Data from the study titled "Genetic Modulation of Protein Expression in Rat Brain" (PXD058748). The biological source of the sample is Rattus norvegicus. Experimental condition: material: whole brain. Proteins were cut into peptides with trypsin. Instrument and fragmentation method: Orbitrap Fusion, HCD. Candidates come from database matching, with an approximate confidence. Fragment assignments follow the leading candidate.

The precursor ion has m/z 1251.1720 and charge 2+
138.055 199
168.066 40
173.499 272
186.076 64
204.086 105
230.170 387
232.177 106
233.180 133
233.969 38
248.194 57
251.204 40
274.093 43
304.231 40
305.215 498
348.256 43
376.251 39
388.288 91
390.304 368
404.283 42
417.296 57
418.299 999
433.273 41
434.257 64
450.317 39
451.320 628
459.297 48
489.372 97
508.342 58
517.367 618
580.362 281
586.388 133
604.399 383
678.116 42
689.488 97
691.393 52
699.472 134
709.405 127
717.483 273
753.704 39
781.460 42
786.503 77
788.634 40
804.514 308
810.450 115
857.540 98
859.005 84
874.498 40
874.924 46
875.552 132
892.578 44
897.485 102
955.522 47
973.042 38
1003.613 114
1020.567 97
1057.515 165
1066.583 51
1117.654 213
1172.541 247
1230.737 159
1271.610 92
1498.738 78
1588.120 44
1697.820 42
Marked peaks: y1 = 451.320; y2 = 580.362; y3 = 709.405; y4 = 810.450; y5 = 897.485; y6 = 1057.515; y7 = 1172.541; y8 = 1271.610; y10 = 1498.738; y12 = 1697.820; b1 = 418.299; b2 = 517.367; b3 = 604.399; b4 = 717.483; b5 = 804.514; b6 = 875.552; b7 = 1003.613; b8 = 1117.654; b9 = 1230.737; y3-H2O = 691.393; b3-H2O = 586.388; b4-H2O = 699.472; b5-H2O = 786.503; b6-H2O = 857.540; a1 = 390.304; a2 = 489.372; a4 = 689.488; whole tag = 305.215
Match: [TMTpro]-LVSLSAQNLVDC[Carbamidomethyl]STEEK[TMTpro]
Reliability: 0.99
Also possible: none
Mods: a TMTpro tag on the N-terminus, carbamidomethylation on C12 and a TMTpro tag on K17 | Formula: C94[13C]14H183N23[15N]4O37S | Precursor error: -1.8 ppm | Bonds covered: 16 of 16 | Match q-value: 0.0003 | Source protein: Cathepsin S (Ctss, Q02765) | Position in protein: 157-173